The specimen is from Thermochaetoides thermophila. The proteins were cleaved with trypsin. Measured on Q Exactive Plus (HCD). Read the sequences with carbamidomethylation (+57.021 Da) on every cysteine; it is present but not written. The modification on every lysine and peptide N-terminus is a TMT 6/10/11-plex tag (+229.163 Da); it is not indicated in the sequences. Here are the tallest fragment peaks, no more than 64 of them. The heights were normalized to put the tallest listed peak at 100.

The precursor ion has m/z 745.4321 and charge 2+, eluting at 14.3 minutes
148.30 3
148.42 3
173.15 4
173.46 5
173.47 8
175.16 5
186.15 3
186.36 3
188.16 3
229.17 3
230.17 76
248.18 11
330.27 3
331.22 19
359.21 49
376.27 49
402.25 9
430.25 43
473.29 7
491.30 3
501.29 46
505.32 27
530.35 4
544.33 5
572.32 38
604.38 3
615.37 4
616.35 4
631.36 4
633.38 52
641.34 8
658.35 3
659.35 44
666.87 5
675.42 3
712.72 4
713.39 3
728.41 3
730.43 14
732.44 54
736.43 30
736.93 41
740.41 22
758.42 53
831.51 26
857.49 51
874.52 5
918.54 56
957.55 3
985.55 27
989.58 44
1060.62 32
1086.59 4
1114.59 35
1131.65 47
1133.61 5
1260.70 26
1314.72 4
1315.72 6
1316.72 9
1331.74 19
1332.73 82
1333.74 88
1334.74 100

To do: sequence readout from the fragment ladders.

Precursor: m/z 745.4321; charge: 2+; neutral mass: 1488.850 Da.

y series, read from the C-terminus, beginning at water plus a proton (19.018):
y1 376.27: +357.25 = K(+229.16)
y2 505.32: +129.05 = E
y3 633.38: +128.06 = Q
y4 732.44: +99.06 = V
y5 831.51: +99.07 = V
y6 918.54: +87.03 = S
y7 989.58: +71.04 = A
y8 1060.62: +71.04 = A
y9 1131.65: +71.03 = A
Step from the final y ion to the whole peptide (MH+): 358.21 = E with the terminal +229.16

Start at 1.007 (a proton) and follow the b series from the N-terminus:
b1 359.21: +358.20 = E with the terminal +229.16
b2 430.25: +71.04 = A
b3 501.29: +71.04 = A
b4 572.32: +71.03 = A
b5 659.35: +87.03 = S
b6 758.42: +99.07 = V
b7 857.49: +99.07 = V
b8 985.55: +128.06 = Q
b9 1114.59: +129.04 = E
Remaining mass between the last b ion and MH+ - H2O: 357.26 = K(+229.16)

It matches EAAASVVQEK, which is 1488.855 Da by calculation.

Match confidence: confident
Fragment matches:
376.27,y1
505.32,y2
633.38,y3
732.44,y4
831.51,y5
918.54,y6
989.58,y7
1060.62,y8
1131.65,y9
359.21,b1
430.25,b2
501.29,b3
572.32,b4
659.35,b5
758.42,b6
857.49,b7
985.55,b8
1114.59,b9
615.37,y3-18
616.35,y3-17
641.34,b5-18
740.41,b6-18
331.22,a1
402.25,a2
473.29,a3
544.33,a4
631.36,a5
730.43,a6
957.55,a8
736.43,precursor-18(2+)
736.93,precursor-17(2+)
230.17,whole tag